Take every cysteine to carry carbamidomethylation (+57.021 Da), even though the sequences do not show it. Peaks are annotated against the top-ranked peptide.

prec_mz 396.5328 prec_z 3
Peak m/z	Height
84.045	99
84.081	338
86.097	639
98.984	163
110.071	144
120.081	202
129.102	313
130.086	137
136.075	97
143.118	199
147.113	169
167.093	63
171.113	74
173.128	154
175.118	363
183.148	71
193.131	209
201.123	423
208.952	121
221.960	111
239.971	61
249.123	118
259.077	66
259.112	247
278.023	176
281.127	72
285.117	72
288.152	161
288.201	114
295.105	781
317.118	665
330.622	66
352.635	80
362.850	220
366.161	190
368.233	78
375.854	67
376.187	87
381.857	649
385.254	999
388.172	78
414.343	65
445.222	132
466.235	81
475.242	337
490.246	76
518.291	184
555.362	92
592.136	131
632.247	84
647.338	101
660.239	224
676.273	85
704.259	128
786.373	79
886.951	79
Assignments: y3 (385.254), b5^2 (317.118), imm. L/I (86.097), y1 (175.118), y8^2 (475.242), y9^3 (362.850), y3^2 (193.131), imm. H (110.071), b6 (704.259), y2 (288.201), imm. Q-NH3 (84.045), y5 (555.362), a6 (676.273), y8-H2O^2 (466.235), b6^2 (352.635)
Candidates: {"THLQDAVPIR, carrying a calcium ion in place of two protons (+37.947 Da) at an undetermined site": "probable"}

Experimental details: Taxon: Bacillus atrophaeus ATCC 9372. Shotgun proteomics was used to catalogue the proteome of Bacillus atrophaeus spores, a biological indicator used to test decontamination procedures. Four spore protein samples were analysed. Conditions of this sample: strain: ATCC 9372; material: spores; extract: SDS-PAGE single band, trypsin digest. Protease used: trypsin. Note that the instrument was Q Exactive HF.